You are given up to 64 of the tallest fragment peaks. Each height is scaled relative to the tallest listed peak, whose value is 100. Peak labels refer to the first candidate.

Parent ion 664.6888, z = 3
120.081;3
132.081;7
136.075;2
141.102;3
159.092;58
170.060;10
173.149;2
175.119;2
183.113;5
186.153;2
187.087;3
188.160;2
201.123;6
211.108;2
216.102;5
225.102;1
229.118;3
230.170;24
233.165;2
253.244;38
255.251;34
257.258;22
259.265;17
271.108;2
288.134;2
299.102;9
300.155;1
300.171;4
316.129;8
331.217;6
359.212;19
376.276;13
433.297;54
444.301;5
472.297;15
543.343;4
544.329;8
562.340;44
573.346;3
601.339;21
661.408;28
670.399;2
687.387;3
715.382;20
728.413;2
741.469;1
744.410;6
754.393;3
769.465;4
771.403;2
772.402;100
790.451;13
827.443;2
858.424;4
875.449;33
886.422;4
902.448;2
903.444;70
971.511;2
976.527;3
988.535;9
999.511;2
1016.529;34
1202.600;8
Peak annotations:
imm(W)	159.09
int. EV-CO	201.12
int. EV-H2O	211.11
int. EV	229.12
tag ion	230.17
int. WE-CO	288.13
int. LW	300.17
int. WE	316.13
a1	331.22
b1	359.21
y1	376.28
y2	433.30
a2	444.30
b2	472.30
y3-H2O	544.33
y3	562.34
a3	573.35
b3	601.34
y4	661.41
a4	687.39
b4	715.38
a5	744.41
b5-H2O	754.39
b5	772.40
y5	790.45
a6	875.45
b6-NH3	886.42
b6	903.44
y6	976.53
a7	988.54
b7-NH3	999.51
b7	1016.53
b8	1202.60
Possible sequences:
  (tmt)-EIENGMLWEVEGK(tmt): high
Precursor mass error: +0.3 ppm
Explained intensity: 76%
Bond coverage: 12 of 12
Precursor neutral mass: 1991.045 Da
Residues the ladder does not order: none

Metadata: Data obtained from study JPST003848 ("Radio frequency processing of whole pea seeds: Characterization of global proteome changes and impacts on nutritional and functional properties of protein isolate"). The sample originates from Lathyrus oleraceus subsp. oleraceus. Experimental condition: material: seed protein isolate. The protease used was trypsin. The instrument in this experiment was Q Exactive.